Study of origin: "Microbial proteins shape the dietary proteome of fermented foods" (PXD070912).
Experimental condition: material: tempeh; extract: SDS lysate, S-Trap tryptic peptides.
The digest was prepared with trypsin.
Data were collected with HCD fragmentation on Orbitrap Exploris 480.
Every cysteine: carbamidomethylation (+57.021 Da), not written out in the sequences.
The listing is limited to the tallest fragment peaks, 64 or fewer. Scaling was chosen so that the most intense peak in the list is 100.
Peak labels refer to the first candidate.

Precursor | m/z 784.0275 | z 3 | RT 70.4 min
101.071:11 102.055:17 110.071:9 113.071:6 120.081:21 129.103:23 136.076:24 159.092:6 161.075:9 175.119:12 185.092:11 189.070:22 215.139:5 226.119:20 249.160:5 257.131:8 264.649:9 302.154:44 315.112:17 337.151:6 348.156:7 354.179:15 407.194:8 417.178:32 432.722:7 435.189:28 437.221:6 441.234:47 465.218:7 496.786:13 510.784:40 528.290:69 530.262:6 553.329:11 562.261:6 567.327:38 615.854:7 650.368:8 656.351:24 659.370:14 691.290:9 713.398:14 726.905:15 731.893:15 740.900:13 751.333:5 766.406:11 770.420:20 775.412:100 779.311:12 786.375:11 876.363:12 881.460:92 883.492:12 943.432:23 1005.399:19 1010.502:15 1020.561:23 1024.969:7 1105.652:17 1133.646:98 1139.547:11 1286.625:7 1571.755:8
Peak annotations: {"175.12": "y1 +R", "528.29": "y4 +PQQ", "264.65": "y4²⁺", "656.35": "y5 +Q", "881.46": "y7 +PQ", "441.23": "y7²⁺", "1010.50": "y8 +E", "1139.55": "y9 +E", "1286.63": "y10 +F", "1571.76": "y13 +PST", "786.38": "y13²⁺", "943.43": "y16²⁺ +PGC", "1024.97": "y17²⁺ +Y", "189.07": "b2 +GM", "302.15": "b3 +I", "465.22": "b4 +Y", "432.72": "y7-NH3²⁺", "161.08": "a2", "437.22": "a4", "185.09": "int. PS", "226.12": "int. PQ", "315.11": "int. PGC", "354.18": "int. PQQ", "691.29": "int. PSTFEE", "101.07": "immonium Q", "102.06": "immonium E", "120.08": "immonium F", "136.08": "immonium Y"}
Likeliest peptide: GMIYPGCPSTFEEPQQPQQR [high]
Modifications: only the fixed ones
Elemental formula: C101H152N28O33S2
Precursor mass error: +3.8 ppm
Matched intensity: 46%
Backbone bonds with an ion: 11 of 19
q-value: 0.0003
Order taken from the database: G1-M2, P5-C7, P8-T10, P14-Q15, P17-Q19